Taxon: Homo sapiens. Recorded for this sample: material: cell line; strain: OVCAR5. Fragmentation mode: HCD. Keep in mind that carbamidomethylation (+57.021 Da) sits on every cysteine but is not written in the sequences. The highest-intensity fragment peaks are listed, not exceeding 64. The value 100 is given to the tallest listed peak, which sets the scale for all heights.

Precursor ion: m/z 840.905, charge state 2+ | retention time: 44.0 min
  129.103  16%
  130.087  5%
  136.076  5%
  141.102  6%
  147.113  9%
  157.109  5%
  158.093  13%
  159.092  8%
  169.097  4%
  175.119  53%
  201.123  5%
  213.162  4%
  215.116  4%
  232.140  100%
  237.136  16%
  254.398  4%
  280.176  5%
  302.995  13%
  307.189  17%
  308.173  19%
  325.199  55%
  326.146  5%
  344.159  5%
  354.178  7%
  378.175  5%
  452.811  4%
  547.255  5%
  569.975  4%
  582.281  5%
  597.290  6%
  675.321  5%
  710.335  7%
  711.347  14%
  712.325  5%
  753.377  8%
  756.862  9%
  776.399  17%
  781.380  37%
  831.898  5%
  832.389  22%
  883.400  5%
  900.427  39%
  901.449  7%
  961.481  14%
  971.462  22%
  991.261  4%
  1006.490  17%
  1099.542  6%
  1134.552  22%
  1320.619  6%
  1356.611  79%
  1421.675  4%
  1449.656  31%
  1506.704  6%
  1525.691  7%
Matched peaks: 175.119 y1 +R; 232.140 y2 +G; 547.255 y4 +WE; 675.321 y5 +Q; 900.427 y7 +PQ; 971.462 y8 +A; 1099.542 y9 +Q; 1356.611 y11 +PC; 756.862 y12++ +R; 169.097 b2 +AP; 325.199 b3 +R; 582.281 b5 +PC; 710.335 b6 +Q; 781.380 b7 +A; 1006.490 b9 +PQ; 1134.552 b10 +Q; 1320.619 b11 +W; 1449.656 b12 +E; 1506.704 b13 +G; 157.109 y1-H2O; 158.093 y1-NH3; 215.116 y2-NH3; 344.159 y3-NH3; 883.400 y7-NH3; 307.189 b3-H2O; 308.173 b3-NH3; 141.102 a2; 753.377 a7; 1421.675 a12; 831.898 parent-H2O++; 832.389 parent-NH3++; 354.178 internal PQQ; 159.092 imm(W)
Possible identities:
1. APRPCQAPQQWEGR | 99%
Chemical formula: C71H109N25O21S | Theoretical neutral mass: 1679.7951 Da | Explained intensity: 79% | Backbone bonds with an ion: 10 of 13 | Source protein: Mammalian ependymin-related protein 1 (EPDR1, Q9UM22) | Taxon: Homo sapiens | Neutral mass: 1679.795 Da | Order not shown by the fragments: A1-P2, P4-C5, P8-Q9